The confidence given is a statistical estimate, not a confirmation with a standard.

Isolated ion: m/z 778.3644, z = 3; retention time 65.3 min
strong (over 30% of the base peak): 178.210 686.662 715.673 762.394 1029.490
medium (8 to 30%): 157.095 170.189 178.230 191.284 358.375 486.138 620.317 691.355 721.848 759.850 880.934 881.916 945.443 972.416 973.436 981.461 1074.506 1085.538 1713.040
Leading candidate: TSSPAEK[+114.0429]SC[+57.0215]SVWHAASGLMGR (prob. 0.90)
Calculated monoisotopic mass: 2332.0688 Da | Backbone bonds with an ion: 9 of 20 | From protein: Synaptosomal-associated protein 47 (SNAP47, Q5SQN1) | Species: Homo sapiens | Measured neutral mass: 2332.071 Da | Residues whose order the peaks leave open: T1-S2, P4-A5, S8-V11, W12-H13, S16-R21
Annotation:
mz,ion
620.317,y6
691.355,y7
762.394,y8
1085.538,y10
759.850,y14++
880.934,y15++
945.443,y16++
1029.490,y18++
686.662,y18+++
715.673,y19+++

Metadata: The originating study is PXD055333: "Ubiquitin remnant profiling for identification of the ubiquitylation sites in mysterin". Source species: Homo sapiens. The study maps ubiquitylation sites in the ubiquitin ligase mysterin by ubiquitin remnant (K-ε-GG) profiling. HEK293T cells transiently expressed FLAG-tagged wild-type mysterin or its RING finger, RZ finger, ATPase, or combined mutants, or an empty mock control, each in duplicate. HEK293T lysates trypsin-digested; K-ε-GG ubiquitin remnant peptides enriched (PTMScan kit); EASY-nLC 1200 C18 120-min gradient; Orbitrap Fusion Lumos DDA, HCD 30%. Sample conditions: strain: HEK293T; material: cells; genotype: mysterin wild type overexpression; extract: K-ε-GG ubiquitin remnant peptide enrichment. Protease used: trypsin. Instrument used: Orbitrap Fusion Lumos. Fragmentation used: HCD.